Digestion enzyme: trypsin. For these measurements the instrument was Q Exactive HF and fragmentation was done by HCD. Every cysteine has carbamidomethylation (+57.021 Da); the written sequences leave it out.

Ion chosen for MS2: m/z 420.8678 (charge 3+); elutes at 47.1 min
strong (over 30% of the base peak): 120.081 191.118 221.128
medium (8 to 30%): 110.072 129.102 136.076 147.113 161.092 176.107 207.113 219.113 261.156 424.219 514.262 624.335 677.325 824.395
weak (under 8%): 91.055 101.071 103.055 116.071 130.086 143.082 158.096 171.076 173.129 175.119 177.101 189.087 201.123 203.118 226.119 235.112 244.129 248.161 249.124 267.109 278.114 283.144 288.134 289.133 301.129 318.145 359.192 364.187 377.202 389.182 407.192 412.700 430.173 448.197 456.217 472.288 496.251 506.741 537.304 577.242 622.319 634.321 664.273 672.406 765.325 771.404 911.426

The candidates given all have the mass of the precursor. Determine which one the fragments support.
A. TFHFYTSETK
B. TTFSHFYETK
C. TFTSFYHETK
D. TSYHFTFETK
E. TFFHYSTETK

The peptide is TFTSFYHETK (C). Matched b and y ions per candidate: 6 for A, 7 for B, 11 for C, 4 for D and 6 for E.

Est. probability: 0.99
Peak identities:
m/z 110.072: immonium H
m/z 116.071: y2-NH3^2
m/z 120.081: immonium F
m/z 129.102: y1-H2O
m/z 130.086: y1-NH3
m/z 136.076: immonium Y
m/z 147.113: y1
m/z 161.092: int. TS-CO
m/z 171.076: int. TS-H2O
m/z 189.087: int. TS
m/z 221.128: a2
m/z 248.161: y2
m/z 249.124: b2
m/z 267.109: int. HE
m/z 301.129: int. YH
m/z 359.192: y3-H2O
m/z 377.202: y3
m/z 412.700: y6^2
m/z 430.173: int. YHE
m/z 448.197: int. FYH
m/z 456.217: y7^2
m/z 496.251: y4-H2O
m/z 506.741: y8^2
m/z 514.262: y4
m/z 577.242: int. FYHE
m/z 677.325: y5
m/z 824.395: y6
m/z 911.426: y7
Likely interfering peptide: AFSIYNK/2 at m/z 421.72, with b2 219.113, y2 261.156, y3 424.219, y4 537.304, y5 624.335, y6 771.404